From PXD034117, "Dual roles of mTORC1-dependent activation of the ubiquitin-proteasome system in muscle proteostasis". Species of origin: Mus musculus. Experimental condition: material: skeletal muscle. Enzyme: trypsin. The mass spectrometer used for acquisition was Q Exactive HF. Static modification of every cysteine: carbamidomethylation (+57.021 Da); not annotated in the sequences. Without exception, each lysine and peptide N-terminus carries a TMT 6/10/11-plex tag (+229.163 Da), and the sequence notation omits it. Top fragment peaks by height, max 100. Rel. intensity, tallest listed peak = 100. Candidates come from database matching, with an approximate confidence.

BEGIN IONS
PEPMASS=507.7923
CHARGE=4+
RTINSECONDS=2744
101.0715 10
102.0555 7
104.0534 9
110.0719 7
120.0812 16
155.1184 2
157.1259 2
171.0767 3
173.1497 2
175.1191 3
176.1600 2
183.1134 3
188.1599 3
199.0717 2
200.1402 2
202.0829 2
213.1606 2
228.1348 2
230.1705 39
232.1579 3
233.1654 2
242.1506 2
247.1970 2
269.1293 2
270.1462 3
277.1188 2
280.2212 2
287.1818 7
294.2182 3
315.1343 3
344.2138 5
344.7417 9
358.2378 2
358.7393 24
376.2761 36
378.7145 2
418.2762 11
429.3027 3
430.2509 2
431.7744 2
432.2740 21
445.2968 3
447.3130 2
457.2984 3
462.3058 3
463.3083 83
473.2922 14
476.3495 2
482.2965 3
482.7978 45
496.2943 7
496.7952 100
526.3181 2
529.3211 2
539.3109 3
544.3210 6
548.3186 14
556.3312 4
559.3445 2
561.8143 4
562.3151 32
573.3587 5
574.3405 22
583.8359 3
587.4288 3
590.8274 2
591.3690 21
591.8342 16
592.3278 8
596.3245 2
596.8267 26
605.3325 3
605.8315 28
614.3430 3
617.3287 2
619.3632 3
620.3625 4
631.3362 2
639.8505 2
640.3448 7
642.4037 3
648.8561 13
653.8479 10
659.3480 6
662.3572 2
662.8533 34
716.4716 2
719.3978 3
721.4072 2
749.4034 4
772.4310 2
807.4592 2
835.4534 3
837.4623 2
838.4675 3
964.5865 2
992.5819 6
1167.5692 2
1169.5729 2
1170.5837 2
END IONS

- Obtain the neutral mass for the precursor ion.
  2027.140 Da [(m/z − 1.00728) × 4].

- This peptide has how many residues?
  11 amino acid residues.

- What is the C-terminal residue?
  The residue is lysine (K).

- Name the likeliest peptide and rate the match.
  KEFEMSNLQSK
Certainty: 99%

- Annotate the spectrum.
  101.0715 imm(Q); 102.0555 imm(E); 104.0534 imm(M); 120.0812 imm(F); 200.1402 internal NL-CO; 202.0829 internal SN; 228.1348 internal NL; 230.1705 intact tag; 232.1579 y2 2+; 242.1506 internal LQ; 277.1188 internal EF; 287.1818 y3-H2O 2+; 294.2182 b1 2+; 344.2138 y4-NH3 2+; 358.7393 b2 2+; 376.2761 y1; 432.2740 b3 2+; 445.2968 y2-H2O; 463.3083 y2; 496.7952 b4 2+; 562.3151 b5 2+; 573.3587 y3-H2O; 574.3405 y3-NH3; 587.4288 b1; 591.3690 y3; 596.8267 b6-H2O 2+; 605.8315 b6 2+; 653.8479 b7-H2O 2+; 662.8533 b7 2+; 716.4716 b2; 719.3978 b8 2+; 964.5865 a4; 992.5819 b4

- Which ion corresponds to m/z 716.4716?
  m/z 716.4716: b2, the first 2 residues (KE), charge 1+.